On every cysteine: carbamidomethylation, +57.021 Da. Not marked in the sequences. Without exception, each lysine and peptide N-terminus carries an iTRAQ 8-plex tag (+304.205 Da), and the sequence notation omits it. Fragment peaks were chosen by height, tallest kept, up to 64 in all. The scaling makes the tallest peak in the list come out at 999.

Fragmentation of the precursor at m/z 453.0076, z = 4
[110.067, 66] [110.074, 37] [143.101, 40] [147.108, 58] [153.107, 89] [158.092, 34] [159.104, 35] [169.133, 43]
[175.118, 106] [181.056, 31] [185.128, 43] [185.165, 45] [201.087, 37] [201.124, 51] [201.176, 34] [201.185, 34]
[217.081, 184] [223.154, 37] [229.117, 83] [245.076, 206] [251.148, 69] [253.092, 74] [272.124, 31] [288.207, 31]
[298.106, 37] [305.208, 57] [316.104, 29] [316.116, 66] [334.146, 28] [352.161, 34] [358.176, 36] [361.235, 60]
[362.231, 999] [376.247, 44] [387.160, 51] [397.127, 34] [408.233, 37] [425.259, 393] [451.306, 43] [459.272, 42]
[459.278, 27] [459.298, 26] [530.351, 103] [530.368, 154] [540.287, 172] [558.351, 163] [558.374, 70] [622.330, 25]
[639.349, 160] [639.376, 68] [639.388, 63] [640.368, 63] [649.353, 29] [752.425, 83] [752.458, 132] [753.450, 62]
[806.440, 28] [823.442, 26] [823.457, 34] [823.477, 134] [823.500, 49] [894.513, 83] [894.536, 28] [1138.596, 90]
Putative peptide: GPVIDEAALVDHLR (very strong)
PTMs: only the fixed ones
Monoisotopic mass: 1808.0099 Da
Mass error: -4.8 ppm
Bond coverage: 11 of 13
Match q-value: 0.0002
Ions assigned: 110.074 imm(H) | 158.092 y1-NH3 | 175.118 y1 | 185.128 internal-AL | 201.087 internal-EA | 201.124 internal-ID-CO | 217.081 internal-DE-CO | 223.154 internal-HL-CO | 229.117 internal-ID | 245.076 internal-DE | 251.148 internal-HL | 253.092 internal-DH | 272.124 internal-EAA | 288.207 y2 | 352.161 internal-VDH | 362.231 b1 | 408.233 y3-NH3 | 425.259 y3 | 459.278 b2 | 530.368 a3 | 540.287 y4 | 558.351 b3 | 622.330 y5-NH3 | 639.349 y5 | 806.440 y7-NH3 | 823.477 y7 | 894.513 y8 | 1138.596 y10

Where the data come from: The sample was taken from Arachis hypogaea. The sample: run type: fraction series; material: shell; extract: high-pH reversed-phase peptide fraction; itraq channels: mixed treatment conditions. Proteolysis was carried out with trypsin. Mass spectrometer used: TripleTOF 5600.